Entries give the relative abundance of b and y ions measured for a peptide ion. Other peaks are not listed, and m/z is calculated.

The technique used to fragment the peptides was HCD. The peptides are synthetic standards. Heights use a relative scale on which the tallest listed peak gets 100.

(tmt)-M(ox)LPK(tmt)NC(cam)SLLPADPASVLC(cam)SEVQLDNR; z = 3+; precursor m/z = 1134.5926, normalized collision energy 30
175.119 4 y1
289.162 26 y2
377.206 7 b1
404.189 5 y3
490.290 6 b2
517.273 5 y4
529.825 2 b5^2+
645.331 5 y5
653.357 7 b7^2+
709.899 33 b8^2+
744.400 7 y6
766.441 100 b9^2+
794.393 7 y14^2+
850.486 11 b11^2+
873.442 2 y7
907.999 71 b12^2+
935.952 13 y17^2+
960.474 9 y8
992.044 5 b14^2+
1035.560 6 b15^2+
1085.094 2 b16^2+
1120.505 16 y9
1141.636 2 b17^2+
1233.589 19 y10
1332.658 6 y11
1418.790 5 b8
1419.690 8 y12
1490.727 4 y13
1531.874 8 b9
1557.308 2 b24^2+
1587.780 40 y14
1702.807 2 y15
1870.896 11 y17

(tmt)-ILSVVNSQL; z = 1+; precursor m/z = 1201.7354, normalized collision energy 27
260.160 1 y2
343.254 21 b1
347.193 2 y3
456.338 35 b2
461.235 3 y4
543.370 36 b3
560.304 2 y5
642.439 76 b4
659.372 1 y6
741.507 100 b5
746.404 2 y7
855.550 54 b6
859.488 6 y8
942.582 40 b7
1070.641 48 b8

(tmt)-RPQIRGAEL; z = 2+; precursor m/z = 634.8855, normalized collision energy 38
132.102 4 y1
261.145 3 y2
362.737 1 b4^2+
386.271 73 b1
440.788 33 b5^2+
442.253 2 y8^2+
469.298 6 b6^2+
483.324 2 b2
504.817 9 b7^2+
545.304 6 y5
569.338 70 b8^2+
611.383 4 b3
658.388 5 y6
724.467 5 b4
786.447 1 y7
883.500 100 y8

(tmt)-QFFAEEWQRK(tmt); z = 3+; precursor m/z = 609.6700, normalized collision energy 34
120.081 10 F immonium
266.692 4 y2^2+
330.721 4 y3^2+
358.229 45 b1
376.276 41 y1
423.761 96 y4^2+
488.282 100 y5^2+
505.297 27 b2
532.377 2 y2
552.804 6 y6^2+
588.322 14 y7^2+
652.366 25 b3
660.435 2 y3
661.856 22 y8^2+
723.403 24 b4
726.367 10 b9^2+
735.391 96 y9^2+
846.515 2 y4
852.445 39 b5
975.557 2 y5
981.488 31 b6
1167.567 4 b7
1175.637 2 y7

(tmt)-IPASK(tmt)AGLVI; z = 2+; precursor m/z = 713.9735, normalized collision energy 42
231.170 19 y2
343.254 100 b1
344.254 10 y3
440.307 3 b2
478.321 5 b5^2+
511.344 5 b3
513.839 6 b6^2+
542.350 28 b7^2+
542.850 9 y9^2+
598.376 5 b4
598.892 19 b8^2+
648.426 6 b9^2+
829.571 6 y6
916.603 8 y7
987.640 5 y8
1083.693 3 b7
1084.693 43 y9

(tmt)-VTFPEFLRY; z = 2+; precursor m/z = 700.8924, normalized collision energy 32
182.081 3 y1
329.239 45 b1
338.182 5 y2
412.719 1 y6^2+
430.286 25 b2
451.266 4 y3
577.355 47 b3
598.335 46 y4
610.355 70 b8^2+
674.407 2 b4
727.377 3 y5
803.450 95 b5
824.430 48 y6
950.518 51 b6
971.499 28 y7
1063.603 20 b7
1072.546 100 y8